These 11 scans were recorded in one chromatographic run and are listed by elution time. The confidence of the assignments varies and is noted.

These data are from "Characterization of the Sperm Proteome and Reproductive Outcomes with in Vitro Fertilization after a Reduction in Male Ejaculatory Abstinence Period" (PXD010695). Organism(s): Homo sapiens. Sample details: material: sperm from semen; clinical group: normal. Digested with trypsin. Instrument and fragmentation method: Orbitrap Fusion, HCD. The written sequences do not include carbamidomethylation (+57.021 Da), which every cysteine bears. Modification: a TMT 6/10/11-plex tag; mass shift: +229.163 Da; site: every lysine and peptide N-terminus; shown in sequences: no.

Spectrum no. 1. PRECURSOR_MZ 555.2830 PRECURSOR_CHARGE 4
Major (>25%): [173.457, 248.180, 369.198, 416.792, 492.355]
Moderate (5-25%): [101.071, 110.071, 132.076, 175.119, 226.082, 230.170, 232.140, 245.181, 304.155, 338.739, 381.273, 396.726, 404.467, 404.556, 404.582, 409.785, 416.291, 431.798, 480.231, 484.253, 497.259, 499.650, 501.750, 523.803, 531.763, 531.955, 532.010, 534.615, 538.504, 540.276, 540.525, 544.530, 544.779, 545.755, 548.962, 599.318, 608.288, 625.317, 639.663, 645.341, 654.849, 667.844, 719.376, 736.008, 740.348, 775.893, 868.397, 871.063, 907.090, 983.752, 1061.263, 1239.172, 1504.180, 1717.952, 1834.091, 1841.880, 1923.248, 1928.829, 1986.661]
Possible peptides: unassigned
Observed mass: 2217.103 Da

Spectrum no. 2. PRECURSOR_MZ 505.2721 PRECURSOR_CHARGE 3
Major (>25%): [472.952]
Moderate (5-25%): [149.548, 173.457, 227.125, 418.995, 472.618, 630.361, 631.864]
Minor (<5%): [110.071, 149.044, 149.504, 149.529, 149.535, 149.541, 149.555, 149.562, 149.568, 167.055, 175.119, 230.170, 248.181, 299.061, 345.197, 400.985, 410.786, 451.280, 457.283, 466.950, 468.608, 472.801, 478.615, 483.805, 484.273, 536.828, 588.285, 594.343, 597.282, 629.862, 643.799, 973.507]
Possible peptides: not identified
Observed mass: 1512.794 Da

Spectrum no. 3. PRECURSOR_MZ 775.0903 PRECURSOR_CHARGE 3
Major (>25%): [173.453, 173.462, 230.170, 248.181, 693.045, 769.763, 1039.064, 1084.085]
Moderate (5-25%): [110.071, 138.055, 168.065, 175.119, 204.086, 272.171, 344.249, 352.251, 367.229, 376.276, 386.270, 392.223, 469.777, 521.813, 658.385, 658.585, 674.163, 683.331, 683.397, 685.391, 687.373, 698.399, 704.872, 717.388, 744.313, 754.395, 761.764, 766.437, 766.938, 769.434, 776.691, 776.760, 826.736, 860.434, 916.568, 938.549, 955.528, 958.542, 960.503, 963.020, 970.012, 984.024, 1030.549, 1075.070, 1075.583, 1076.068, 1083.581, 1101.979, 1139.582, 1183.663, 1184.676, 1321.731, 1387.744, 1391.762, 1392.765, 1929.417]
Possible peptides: no confident match
Observed mass: 2322.249 Da

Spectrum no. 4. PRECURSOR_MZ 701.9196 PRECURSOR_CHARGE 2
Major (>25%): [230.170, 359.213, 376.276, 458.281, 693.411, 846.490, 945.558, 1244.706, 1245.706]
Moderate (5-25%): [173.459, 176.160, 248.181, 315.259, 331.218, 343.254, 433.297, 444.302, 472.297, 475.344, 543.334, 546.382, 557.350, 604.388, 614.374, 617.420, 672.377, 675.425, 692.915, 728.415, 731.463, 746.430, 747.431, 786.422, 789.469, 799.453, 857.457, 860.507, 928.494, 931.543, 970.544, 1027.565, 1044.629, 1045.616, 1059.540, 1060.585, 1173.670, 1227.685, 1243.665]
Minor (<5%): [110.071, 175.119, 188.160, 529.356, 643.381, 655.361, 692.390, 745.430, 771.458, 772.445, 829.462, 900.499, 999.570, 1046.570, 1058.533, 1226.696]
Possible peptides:
  LDVGNAEVK | 98%
PTMs: only the fixed ones
Theoretical neutral mass: 1401.8233 Da
Precursor error: +0.9 ppm
Intensity explained: 48%
Observed mass: 1401.825 Da
Identified fragments: 230.170 intact tag | 315.259 a1 | 343.254 b1 | 376.276 y1 | 458.281 b2 | 475.344 y2 | 529.356 a3 | 557.350 b3 | 604.388 y3 | 614.374 b4 | 675.425 y4 | 692.915 parent-H2O(2+) | 693.411 parent-NH3(2+) | 728.415 b5 | 771.458 y5-H2O | 772.445 y5-NH3 | 789.469 y5 | 799.453 b6 | 829.462 y6-NH3 | 846.490 y6 | 900.499 a7 | 928.494 b7 | 945.558 y7 | 999.570 a8 | 1027.565 b8 | 1060.585 y8

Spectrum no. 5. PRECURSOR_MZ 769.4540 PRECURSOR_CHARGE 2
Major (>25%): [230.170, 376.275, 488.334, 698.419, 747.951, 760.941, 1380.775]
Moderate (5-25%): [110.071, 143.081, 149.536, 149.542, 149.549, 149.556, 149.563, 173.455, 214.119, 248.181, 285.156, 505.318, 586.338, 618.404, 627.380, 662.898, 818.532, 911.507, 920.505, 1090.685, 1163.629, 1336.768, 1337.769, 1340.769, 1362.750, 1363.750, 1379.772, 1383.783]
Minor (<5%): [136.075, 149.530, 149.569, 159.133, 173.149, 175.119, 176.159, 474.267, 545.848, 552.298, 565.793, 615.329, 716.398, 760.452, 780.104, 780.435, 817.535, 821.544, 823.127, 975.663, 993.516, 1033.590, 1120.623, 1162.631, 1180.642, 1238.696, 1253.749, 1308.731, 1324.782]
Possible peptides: no peptide assigned
Observed mass: 1536.893 Da

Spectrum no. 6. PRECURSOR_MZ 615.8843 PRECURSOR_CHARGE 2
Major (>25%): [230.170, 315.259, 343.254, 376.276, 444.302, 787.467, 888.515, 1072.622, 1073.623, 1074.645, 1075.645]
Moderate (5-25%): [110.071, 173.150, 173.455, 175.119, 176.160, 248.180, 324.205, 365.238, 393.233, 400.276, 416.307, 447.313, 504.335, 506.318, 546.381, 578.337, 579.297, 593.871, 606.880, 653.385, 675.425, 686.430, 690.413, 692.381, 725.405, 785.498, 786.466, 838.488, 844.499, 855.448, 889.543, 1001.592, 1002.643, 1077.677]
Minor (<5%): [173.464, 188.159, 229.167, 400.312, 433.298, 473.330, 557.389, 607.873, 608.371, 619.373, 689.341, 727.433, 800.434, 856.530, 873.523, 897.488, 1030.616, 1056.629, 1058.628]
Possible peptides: no reliable match
Observed mass: 1229.754 Da

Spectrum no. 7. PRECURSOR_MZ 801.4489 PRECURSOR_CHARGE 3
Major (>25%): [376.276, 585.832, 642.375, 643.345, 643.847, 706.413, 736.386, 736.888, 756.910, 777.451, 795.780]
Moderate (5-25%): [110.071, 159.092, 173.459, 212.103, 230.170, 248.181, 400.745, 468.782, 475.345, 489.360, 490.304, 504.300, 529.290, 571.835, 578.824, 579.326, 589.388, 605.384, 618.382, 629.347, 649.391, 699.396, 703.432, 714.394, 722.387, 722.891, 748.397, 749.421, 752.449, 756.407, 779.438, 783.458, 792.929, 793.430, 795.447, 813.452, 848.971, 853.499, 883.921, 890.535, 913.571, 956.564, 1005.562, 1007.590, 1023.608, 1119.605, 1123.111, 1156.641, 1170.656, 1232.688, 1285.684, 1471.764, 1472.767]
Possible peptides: unidentified
Observed mass: 2401.325 Da

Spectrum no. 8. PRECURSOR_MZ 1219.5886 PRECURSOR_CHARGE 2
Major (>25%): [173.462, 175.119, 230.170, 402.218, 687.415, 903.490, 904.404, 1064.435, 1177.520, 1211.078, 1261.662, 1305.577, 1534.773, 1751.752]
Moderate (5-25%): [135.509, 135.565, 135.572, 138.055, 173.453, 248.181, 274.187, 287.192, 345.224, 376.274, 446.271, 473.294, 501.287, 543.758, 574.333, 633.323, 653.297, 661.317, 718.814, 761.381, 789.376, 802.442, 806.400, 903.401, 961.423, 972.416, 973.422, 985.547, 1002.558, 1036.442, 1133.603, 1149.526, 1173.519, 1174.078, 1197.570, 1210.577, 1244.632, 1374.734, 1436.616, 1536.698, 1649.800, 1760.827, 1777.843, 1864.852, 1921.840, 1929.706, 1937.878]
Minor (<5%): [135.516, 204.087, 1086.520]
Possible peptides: none found
Observed mass: 2437.163 Da

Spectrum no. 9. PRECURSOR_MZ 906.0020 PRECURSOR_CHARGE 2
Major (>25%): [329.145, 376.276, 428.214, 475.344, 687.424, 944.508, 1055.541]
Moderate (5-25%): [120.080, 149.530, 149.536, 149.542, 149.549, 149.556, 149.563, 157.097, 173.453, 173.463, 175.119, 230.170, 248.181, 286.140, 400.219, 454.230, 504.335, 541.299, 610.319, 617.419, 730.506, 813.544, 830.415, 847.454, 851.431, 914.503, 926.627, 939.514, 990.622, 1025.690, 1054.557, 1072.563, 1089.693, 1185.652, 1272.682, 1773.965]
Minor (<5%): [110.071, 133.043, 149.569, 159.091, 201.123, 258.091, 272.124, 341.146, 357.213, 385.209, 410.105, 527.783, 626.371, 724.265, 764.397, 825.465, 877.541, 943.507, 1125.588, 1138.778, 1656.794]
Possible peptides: unidentified
Observed mass: 1809.989 Da

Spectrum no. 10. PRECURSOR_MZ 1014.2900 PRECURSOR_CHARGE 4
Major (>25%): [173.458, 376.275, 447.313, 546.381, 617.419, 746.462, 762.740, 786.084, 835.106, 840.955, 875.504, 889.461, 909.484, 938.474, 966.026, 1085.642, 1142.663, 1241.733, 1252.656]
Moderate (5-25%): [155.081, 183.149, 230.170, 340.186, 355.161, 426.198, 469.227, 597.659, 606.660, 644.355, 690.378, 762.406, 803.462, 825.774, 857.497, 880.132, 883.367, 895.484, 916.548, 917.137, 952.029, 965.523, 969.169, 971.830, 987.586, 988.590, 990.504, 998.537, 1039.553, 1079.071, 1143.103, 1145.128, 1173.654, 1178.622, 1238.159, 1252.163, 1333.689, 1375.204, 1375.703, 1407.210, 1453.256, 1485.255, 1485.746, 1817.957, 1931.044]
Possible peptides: none found
Observed mass: 4053.131 Da

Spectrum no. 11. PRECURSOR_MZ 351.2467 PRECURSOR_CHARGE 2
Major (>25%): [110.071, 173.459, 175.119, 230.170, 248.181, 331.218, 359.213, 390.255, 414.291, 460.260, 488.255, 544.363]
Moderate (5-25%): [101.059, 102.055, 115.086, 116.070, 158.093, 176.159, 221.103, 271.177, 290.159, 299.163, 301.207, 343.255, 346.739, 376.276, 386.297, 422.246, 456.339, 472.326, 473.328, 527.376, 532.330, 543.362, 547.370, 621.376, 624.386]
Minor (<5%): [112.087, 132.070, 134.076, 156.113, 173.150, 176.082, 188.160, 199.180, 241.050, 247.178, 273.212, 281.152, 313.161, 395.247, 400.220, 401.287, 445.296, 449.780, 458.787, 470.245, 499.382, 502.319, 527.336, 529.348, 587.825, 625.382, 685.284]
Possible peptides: unassigned
Observed mass: 700.479 Da